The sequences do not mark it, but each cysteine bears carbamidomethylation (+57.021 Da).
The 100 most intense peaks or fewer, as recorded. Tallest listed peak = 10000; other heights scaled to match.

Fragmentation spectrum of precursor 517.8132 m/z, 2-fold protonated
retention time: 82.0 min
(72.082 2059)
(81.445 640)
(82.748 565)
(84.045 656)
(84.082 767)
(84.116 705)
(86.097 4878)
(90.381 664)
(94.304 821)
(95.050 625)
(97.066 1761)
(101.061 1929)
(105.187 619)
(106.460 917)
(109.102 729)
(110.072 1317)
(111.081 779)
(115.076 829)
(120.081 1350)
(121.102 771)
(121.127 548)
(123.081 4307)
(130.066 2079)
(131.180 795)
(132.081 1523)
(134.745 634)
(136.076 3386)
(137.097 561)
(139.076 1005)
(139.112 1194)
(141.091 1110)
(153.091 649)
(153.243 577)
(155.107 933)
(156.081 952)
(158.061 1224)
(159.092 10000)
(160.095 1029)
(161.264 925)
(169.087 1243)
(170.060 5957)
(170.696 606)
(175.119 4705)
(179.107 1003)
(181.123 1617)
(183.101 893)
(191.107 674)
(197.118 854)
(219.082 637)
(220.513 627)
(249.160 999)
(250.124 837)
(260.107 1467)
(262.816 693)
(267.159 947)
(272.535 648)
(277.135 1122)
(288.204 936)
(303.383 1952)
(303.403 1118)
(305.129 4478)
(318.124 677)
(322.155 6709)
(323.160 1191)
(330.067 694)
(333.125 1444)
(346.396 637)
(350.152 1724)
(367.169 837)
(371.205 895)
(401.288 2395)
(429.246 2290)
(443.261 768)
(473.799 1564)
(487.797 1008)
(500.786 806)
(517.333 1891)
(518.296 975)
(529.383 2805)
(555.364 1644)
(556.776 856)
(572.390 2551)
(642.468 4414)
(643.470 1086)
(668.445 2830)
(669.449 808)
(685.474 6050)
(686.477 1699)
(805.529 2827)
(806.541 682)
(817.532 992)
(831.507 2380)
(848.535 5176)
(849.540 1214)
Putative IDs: {"WYIK(carb)LIR": "90%"}
Modifications: carbamylation on K4 | Chemical formula: C51H79N13O10 | Bonds covered: 6 of 6 | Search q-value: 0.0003 | From protein: Isoleucine--tRNA ligase (ileS, Q6LX78) | Protein positions: 723-729 | Organism: Methanococcus maripaludis | Order not shown by the fragments: none
Fragment annotation: 86.097 L/I immonium; 136.076 Y immonium; 159.092 W immonium; 160.095 W immonium 13C; 175.119 y1; 288.204 y2; 322.155 a2; 323.160 a2 13C; 350.152 b2; 401.288 y3; 555.364 y4-NH3; 572.390 y4; 668.445 y5-NH3; 669.449 y5-NH3 13C; 685.474 y5; 686.477 y5 13C; 831.507 y6-NH3; 848.535 y6; 849.540 y6 13C

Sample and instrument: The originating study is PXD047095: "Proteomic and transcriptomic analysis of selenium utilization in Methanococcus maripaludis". Sample from Methanococcus maripaludis. Sample details: strain: JJ (DSM 2067); genome: CP026606; material: cells; medium: McSe medium. Protease: trypsin. These are HCD spectra acquired on Q Exactive.